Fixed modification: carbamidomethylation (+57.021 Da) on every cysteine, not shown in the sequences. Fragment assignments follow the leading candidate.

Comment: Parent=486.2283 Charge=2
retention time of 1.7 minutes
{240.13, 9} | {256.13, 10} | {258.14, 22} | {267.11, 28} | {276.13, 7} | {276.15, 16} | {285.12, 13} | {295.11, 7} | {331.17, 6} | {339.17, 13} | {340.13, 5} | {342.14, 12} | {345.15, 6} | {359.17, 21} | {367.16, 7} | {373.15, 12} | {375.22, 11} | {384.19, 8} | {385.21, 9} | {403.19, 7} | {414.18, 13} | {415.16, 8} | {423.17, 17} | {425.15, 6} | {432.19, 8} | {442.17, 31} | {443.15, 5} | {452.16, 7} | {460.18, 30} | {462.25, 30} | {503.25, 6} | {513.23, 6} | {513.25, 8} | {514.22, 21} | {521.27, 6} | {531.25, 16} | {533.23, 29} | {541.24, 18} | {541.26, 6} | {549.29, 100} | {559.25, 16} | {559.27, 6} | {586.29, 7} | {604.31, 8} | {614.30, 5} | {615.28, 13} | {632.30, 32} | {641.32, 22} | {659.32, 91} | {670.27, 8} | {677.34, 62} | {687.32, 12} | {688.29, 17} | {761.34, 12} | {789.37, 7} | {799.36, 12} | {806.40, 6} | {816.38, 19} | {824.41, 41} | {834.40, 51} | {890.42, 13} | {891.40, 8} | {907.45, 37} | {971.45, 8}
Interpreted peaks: y2 276.15, y3 375.22, y4 462.25, y5 549.29, y6 677.34, y7 824.41, b2 295.11, b3 423.17, y2-H2O 258.14, y7-H2O 806.40, b3-CH4SO 359.17, b5-CH4SO 533.23, b6-CH4SO 632.30, b7-CH4SO 761.34, prec 971.45
What it could be:
1) M[Oxidation]FQSSVEK | very high, 99%
Chemical formula: C41H66N10O15S; Matched intensity: 37%; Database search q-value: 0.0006; Observed mass: 970.442 Da

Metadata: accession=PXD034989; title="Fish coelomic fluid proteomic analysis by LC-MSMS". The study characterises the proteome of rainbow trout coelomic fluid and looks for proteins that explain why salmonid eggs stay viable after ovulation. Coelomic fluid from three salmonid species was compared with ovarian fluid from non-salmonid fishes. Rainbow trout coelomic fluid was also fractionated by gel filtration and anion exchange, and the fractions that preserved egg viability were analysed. The enzyme used for digestion was trypsin. The data come from timsTOF Pro.